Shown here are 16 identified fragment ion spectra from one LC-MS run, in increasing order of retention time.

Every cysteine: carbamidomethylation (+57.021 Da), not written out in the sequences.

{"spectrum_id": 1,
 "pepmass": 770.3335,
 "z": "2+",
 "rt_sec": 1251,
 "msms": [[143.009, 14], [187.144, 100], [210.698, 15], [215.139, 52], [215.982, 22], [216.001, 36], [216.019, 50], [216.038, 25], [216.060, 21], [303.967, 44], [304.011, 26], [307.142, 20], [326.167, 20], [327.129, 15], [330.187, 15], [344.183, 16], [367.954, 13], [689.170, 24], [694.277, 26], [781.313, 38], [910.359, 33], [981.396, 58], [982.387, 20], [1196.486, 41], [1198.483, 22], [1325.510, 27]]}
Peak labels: 187.14 = a2, 981.40 = y9, 215.14 = b2, 1196.49 = y11, 781.31 = y7, 910.36 = y8, 1325.51 = y12, 694.28 = y6, 326.17 = b3-H2O, 307.14 = y2, 344.18 = b3
Candidates, best first:
* TLESQAESGSNECK (very high)

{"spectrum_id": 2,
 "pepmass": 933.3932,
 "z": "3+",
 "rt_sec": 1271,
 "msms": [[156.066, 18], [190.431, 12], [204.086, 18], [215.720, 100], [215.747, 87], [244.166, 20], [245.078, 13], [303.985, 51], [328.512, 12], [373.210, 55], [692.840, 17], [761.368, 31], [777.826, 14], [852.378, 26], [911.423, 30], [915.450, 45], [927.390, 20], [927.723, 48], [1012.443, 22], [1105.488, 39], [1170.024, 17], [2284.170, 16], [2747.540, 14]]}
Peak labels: 927.72 = p-NH3³⁺, 1105.49 = y22²⁺, 761.37 = y14²⁺, 911.42 = y18²⁺, 1012.44 = y20²⁺, 927.39 = p-H2O³⁺, 244.17 = y2, 692.84 = y13²⁺, 245.08 = b2
Candidates, best first:
* DESEGAGESDGAGDHPEPSRETGDATPK (high)

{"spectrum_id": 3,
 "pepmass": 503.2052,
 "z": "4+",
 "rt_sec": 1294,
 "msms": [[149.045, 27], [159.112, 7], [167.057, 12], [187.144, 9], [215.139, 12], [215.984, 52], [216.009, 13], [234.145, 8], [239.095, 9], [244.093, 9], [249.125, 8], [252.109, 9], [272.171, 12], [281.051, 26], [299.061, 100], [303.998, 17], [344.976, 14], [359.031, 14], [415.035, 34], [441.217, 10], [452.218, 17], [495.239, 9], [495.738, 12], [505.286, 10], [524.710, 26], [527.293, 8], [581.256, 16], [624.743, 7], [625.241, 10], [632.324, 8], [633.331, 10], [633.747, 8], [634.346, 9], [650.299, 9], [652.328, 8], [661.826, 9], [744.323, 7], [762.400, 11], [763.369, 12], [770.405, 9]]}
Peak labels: 524.71 = b10²⁺, 452.22 = y4, 581.26 = y5, 625.24 = b12-H2O²⁺ iso1, 252.11 = b2, 234.15 = y2, 633.75 = b12²⁺, 744.32 = y6, 624.74 = b12-H2O²⁺
Candidates, best first:
* NHGESSHSPDMSYEAM[Oxidation]SK (high)

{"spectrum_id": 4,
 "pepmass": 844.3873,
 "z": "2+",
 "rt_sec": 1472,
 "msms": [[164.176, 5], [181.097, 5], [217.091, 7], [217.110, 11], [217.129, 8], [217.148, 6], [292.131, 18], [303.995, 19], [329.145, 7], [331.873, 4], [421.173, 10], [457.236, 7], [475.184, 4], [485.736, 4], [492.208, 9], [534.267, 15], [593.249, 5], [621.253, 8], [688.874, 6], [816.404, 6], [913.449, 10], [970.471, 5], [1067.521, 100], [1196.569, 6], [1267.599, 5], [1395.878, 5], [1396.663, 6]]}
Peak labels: 1067.52 = y12, 292.13 = b2, 534.27 = y12²⁺, 421.17 = b3, 913.45 = y10, 492.21 = b4, 621.25 = b5, 457.24 = y10²⁺, 329.15 = int(QEA), 816.40 = y9, 1396.66 = y15, 1196.57 = y13, 1267.60 = y14, 970.47 = y11, 485.74 = y11²⁺, 475.18 = b4-NH3
Candidates, best first:
* YQEAEPGPPGGSGSAQR (high)

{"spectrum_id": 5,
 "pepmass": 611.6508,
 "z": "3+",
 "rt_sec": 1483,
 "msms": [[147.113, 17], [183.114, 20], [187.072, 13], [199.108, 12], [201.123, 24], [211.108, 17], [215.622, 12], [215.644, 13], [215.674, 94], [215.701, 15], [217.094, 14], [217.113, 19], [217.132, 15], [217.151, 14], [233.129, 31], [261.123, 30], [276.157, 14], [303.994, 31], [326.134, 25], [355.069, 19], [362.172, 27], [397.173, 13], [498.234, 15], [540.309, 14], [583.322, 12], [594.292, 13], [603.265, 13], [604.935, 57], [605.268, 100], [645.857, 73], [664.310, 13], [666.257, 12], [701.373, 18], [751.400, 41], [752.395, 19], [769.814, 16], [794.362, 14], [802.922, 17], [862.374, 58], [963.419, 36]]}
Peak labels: 645.86 = y12²⁺, 751.40 = y7, 326.13 = b3-H2O, 201.12 = a2, 701.37 = y13-NH3²⁺, 211.11 = b2-H2O, 802.92 = y15²⁺, 147.11 = y1, 276.16 = y2, 397.17 = b4-H2O
Candidates, best first:
* EVDAQPVSQKPPPPSEK (high)

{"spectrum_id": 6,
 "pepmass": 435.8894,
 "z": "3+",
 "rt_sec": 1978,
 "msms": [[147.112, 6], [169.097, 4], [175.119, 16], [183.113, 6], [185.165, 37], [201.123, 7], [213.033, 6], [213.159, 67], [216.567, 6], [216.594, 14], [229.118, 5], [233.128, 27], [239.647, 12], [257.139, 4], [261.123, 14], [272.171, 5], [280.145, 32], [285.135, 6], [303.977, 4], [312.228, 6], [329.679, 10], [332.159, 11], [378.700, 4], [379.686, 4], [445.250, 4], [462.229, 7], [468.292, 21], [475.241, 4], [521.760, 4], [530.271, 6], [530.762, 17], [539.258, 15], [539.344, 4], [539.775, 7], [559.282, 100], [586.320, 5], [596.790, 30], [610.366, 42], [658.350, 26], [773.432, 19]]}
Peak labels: 596.79 = y9²⁺, 530.76 = y8-NH3²⁺, 175.12 = y1, 239.65 = y3²⁺, 201.12 = a2, 530.27 = y8-H2O²⁺, 229.12 = b2, 475.24 = y7²⁺
Candidates, best first:
* LDQQVEDFRR (very high)
Apparently also in the isolation window: VLVPATDR, charge 2, m/z 435.76; its peaks: 213.16 = b2, 312.23 = b3, 462.23 = y4, 559.28 = y5, 658.35 = y6

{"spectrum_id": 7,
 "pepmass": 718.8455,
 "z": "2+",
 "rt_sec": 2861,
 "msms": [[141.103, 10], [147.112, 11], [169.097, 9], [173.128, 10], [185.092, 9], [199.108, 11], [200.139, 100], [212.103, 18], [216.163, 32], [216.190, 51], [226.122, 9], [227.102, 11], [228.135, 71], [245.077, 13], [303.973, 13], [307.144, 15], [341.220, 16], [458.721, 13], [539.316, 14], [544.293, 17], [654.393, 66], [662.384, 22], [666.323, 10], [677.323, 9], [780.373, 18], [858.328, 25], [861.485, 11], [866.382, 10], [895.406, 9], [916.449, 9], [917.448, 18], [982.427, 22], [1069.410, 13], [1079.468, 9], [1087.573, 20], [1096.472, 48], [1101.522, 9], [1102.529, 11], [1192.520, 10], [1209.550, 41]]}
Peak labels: 200.14 = a2, 228.14 = b2, 1096.47 = y10, 1209.55 = y11, 982.43 = y9, 780.37 = y7, 212.10 = int(GGP), 341.22 = b3, 307.14 = y2, 147.11 = y1, 666.32 = y5, 1192.52 = y11-NH3, 895.41 = y8
Candidates, best first:
* NIINSDGGPYVCK (very high)
Apparently also in the isolation window: HYSPEDEPNPEAQPIAAYK, charge 3, m/z 719.34; its peaks: 662.38 = y6, 858.33 = b7, 861.49 = y8, 1087.57 = y10

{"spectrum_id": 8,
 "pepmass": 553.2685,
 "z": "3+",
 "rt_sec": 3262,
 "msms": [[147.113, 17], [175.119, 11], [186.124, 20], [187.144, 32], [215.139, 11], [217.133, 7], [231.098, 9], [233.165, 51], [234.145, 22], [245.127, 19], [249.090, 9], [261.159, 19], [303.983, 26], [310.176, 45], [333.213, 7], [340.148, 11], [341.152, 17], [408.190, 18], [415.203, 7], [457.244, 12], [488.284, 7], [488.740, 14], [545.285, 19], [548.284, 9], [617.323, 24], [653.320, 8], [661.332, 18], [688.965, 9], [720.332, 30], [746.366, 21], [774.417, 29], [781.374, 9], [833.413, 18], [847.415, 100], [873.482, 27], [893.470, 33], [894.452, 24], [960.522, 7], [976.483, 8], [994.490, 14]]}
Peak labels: 310.18 = y2, 720.33 = y6, 833.41 = y7, 147.11 = y1, 249.09 = b2, 548.28 = y4
Candidates, best first:
* M[Oxidation]TVVQSYLGDTHYK (high)
Apparently also in the isolation window: REDLFIVSK, charge 2, m/z 553.81; its peaks: 234.15 = y2, 333.21 = y3, 661.33 = b5, 774.42 = b6, 873.48 = b7

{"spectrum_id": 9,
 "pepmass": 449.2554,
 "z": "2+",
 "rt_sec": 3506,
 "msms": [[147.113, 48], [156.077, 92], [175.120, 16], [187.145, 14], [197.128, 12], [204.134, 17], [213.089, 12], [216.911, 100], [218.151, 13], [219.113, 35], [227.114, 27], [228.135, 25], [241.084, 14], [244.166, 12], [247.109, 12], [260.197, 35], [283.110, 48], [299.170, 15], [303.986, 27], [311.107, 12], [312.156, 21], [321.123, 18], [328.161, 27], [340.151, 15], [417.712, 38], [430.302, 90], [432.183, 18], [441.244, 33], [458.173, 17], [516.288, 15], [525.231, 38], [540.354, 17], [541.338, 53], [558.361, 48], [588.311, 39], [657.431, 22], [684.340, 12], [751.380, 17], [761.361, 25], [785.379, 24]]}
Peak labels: 430.30 = y4, 541.34 = y5-NH3, 558.36 = y5, 147.11 = y1, 525.23 = b5, 260.20 = y2, 657.43 = y6, 312.16 = a3, 299.17 = int(QGL), 340.15 = b3, 241.08 = b2, 213.09 = a2
Candidates, best first:
* [Gln->pyro-Glu]-QEVQGLIK (very high)

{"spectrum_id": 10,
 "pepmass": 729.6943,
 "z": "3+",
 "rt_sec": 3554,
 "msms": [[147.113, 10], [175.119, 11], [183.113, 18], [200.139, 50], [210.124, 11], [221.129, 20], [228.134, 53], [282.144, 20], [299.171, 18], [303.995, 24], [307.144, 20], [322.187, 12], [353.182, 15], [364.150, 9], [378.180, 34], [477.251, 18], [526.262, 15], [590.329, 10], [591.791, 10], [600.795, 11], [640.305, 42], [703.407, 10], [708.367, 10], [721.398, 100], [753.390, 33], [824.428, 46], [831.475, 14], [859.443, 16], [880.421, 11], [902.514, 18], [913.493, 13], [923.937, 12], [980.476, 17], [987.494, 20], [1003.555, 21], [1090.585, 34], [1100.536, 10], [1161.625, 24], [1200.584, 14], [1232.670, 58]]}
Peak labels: 228.13 = b2, 200.14 = a2, 824.43 = y7, 640.31 = y5, 753.39 = y6, 987.49 = y8, 980.48 = y16²⁺, 526.26 = y4, 1200.58 = b10, 923.94 = y15²⁺, 210.12 = b2-H2O, 175.12 = y1, 600.80 = b10²⁺, 591.79 = b10-H2O²⁺
Candidates, best first:
* LNITREEQDTYALNSYTR (high)
Apparently also in the isolation window: QVAASTAQLLVACK, charge 2, m/z 730.40; its peaks: 147.11 = y1, 299.17 = b3, 307.14 = y2, 378.18 = y3, 477.25 = y4, 831.48 = y7, 902.51 = y8, 1161.63 = y11, 1232.67 = y12

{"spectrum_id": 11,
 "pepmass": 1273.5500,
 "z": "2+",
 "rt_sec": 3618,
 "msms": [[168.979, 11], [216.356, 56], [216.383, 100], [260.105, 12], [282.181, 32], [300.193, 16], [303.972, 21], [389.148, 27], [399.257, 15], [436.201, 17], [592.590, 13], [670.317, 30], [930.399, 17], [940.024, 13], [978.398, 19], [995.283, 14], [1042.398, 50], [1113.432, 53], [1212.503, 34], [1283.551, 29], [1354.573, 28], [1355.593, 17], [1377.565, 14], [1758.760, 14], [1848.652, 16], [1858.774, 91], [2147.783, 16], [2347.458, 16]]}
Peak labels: 1858.77 = y17, 1113.43 = y10, 1042.40 = y9, 1212.50 = y11, 282.18 = b3-H2O, 670.32 = b6-H2O, 1283.55 = y12, 1354.57 = y13, 389.15 = int(VCE), 978.40 = y9-CH4SO, 436.20 = y4, 300.19 = b3, 399.26 = b4, 260.11 = int(VC)
Candidates, best first:
* VTVVCEPEDYAAVASEM[Oxidation]QDSDSK (high)

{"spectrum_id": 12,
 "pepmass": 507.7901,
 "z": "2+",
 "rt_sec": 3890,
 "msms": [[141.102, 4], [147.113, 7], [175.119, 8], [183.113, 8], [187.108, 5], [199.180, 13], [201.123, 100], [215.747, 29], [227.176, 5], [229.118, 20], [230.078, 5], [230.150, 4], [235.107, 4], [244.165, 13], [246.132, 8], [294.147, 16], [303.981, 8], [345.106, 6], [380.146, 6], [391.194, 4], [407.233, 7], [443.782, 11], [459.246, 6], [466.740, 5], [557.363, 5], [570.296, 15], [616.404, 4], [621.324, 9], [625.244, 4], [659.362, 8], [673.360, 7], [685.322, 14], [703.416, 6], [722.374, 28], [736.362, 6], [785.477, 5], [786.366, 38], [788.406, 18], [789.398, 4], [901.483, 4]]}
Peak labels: 788.41 = y6, 199.18 = a2, 175.12 = y1, 659.36 = y5, 459.25 = y3, 227.18 = b2, 901.48 = y7
Candidates, best first:
* LLESIFHR (high)

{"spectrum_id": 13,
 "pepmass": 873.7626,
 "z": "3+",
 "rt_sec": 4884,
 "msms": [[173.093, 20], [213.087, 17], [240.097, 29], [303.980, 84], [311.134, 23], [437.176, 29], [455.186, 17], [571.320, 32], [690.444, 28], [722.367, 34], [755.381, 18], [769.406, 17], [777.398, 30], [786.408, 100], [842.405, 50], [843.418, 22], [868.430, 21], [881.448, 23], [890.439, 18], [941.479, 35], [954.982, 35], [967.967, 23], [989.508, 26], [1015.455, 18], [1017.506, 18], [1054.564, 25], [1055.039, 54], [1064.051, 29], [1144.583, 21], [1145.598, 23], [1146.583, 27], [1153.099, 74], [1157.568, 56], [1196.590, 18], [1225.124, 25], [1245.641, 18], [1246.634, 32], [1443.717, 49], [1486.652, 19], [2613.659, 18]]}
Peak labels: 786.41 = y14²⁺, 842.41 = y8, 1443.72 = y13, 941.48 = y9, 722.37 = y13²⁺, 777.40 = y14-H2O²⁺, 240.10 = b2-H2O, 1054.56 = y10, 967.97 = y17²⁺, 311.13 = b3-H2O, 755.38 = y7, 1017.51 = y18²⁺, 1245.64 = y23²⁺, 455.19 = b5-H2O
Candidates, best first:
* EQASGIVSFEQPEYLVSSGEHVAR (high)

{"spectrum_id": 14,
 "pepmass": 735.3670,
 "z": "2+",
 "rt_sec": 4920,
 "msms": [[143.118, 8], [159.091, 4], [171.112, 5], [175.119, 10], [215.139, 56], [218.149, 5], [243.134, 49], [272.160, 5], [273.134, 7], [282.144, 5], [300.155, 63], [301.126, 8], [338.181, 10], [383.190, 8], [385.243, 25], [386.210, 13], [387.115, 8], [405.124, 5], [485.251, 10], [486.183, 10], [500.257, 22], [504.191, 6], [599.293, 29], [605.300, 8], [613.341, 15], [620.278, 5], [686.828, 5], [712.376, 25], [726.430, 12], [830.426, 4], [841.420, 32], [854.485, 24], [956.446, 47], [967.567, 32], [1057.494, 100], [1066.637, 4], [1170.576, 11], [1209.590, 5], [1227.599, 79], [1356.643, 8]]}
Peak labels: 1057.49 = y8, 1227.60 = y10, 300.16 = b3, 215.14 = a2, 243.13 = b2, 956.45 = y7, 841.42 = y6, 599.29 = y4, 712.38 = y5, 1170.58 = y9, 338.18 = y2, 485.25 = y3, 175.12 = y1, 143.12 = int(GL-CO), 605.30 = y10-H2O²⁺, 1356.64 = y11, 171.11 = int(GL), 1209.59 = y10-H2O, 282.14 = b3-H2O, 272.16 = a3
Candidates, best first:
* LEGLTDEINFYR (very high)

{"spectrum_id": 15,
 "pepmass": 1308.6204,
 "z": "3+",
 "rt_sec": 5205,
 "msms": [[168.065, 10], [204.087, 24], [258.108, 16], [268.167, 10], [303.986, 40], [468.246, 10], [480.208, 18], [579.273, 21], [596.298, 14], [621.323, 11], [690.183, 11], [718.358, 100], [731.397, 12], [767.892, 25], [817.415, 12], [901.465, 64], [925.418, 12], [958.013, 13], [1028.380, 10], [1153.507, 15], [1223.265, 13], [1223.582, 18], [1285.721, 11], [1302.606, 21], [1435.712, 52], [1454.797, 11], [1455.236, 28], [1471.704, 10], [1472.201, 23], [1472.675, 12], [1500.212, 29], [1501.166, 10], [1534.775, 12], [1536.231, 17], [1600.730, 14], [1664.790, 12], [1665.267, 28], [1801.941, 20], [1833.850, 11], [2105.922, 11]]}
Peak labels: 718.36 = y12²⁺, 901.47 = y16²⁺, 1435.71 = y12, 1500.21 = y28²⁺, 767.89 = y13²⁺, 1472.20 = y27²⁺ iso1, 1302.61 = p-H2O³⁺, 579.27 = b6-NH3, 1801.94 = y16, 480.21 = b5-NH3, 258.11 = b2, 596.30 = b6, 958.01 = y17²⁺, 731.40 = y6, 817.42 = y14²⁺, 1664.79 = y31²⁺, 925.42 = b9, 1534.78 = y13, 1833.85 = y35²⁺, 1471.70 = y27²⁺, 468.25 = int(PAAVE), 268.17 = int(PAV)
Candidates, best first:
* QEPAAVEEAGPAEANEDDADIPAVVPLSEYDAVEREK (high)

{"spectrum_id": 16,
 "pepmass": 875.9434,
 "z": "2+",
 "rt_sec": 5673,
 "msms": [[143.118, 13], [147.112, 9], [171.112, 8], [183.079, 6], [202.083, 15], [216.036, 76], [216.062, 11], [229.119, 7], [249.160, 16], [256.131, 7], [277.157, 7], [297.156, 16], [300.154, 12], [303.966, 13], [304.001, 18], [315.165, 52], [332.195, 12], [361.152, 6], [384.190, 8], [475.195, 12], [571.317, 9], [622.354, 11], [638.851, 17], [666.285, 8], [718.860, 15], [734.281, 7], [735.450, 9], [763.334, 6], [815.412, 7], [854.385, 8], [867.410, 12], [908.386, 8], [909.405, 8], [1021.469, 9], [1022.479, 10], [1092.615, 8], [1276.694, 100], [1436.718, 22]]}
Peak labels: 1276.69 = y12, 315.17 = b3, 1436.72 = y13, 638.85 = y12²⁺, 297.16 = b3-H2O, 202.08 = b2, 718.86 = y13²⁺, 475.20 = b4, 622.35 = y5, 735.45 = y6, 147.11 = y1, 1092.62 = y10, 277.16 = y2-NH3, 361.15 = int(SLC)
Candidates, best first:
* NSLCPSSGNVITNLFK (high)

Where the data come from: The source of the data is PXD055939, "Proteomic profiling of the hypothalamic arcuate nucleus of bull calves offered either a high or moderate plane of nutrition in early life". Organism(s): Bos taurus. The digestion used trypsin. Instrument: Q Exactive HF (fragmentation by HCD).